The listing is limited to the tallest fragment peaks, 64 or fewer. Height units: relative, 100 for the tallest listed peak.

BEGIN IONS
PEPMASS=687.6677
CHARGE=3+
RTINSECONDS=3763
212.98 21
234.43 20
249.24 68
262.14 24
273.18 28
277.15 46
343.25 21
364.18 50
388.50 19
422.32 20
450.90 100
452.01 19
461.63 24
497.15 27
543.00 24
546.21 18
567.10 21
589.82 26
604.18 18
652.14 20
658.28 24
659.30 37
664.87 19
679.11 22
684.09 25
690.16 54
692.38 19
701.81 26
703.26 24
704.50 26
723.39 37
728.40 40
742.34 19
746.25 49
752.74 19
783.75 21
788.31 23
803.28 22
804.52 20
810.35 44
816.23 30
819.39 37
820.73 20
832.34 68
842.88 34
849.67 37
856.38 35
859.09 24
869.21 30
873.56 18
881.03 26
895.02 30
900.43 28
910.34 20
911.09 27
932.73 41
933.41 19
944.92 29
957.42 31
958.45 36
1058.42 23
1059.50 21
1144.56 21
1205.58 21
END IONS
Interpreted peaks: y6 (659.30) | y7 +S (746.25) | y8 +G (803.28) | y9 +P (900.43) | y9++ (450.90) | y10 +G (957.42) | y11 +T (1058.42) | y12 +F (1205.58) | y17++ (849.67) | b2 +YI (277.15) | b3 +S (364.18) | b7 (728.40) | b8 +Q (856.38) | b14++ (701.81) | b11-NH3 (1144.56) | a2 (249.24) | b13++ or y13-H2O++ (658.28)
Top candidate: YISPGPIQFTGPGSDSLSHT, very high, 99%
Theoretical neutral mass: 2059.9851 Da; Bond coverage: 10 of 19; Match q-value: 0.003; Precursor neutral mass: 2059.981 Da; Order not shown by the fragments: Y1-I2, P4-I7, D15-T20

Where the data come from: The biological material was derived from Arabidopsis thaliana. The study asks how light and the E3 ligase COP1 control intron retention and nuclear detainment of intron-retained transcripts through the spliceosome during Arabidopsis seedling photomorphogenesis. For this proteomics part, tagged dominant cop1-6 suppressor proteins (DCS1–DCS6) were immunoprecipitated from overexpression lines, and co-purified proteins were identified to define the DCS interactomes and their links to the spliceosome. Sample conditions: genotype: DCS5 overexpression (YFP tag); treatment: immunoprecipitation bait DCS5 (YFP tag). The proteins underwent trypsin digestion. Instrument: Orbitrap Fusion (fragmentation by HCD). Expect fragment mass errors of up to 0.5 m/z.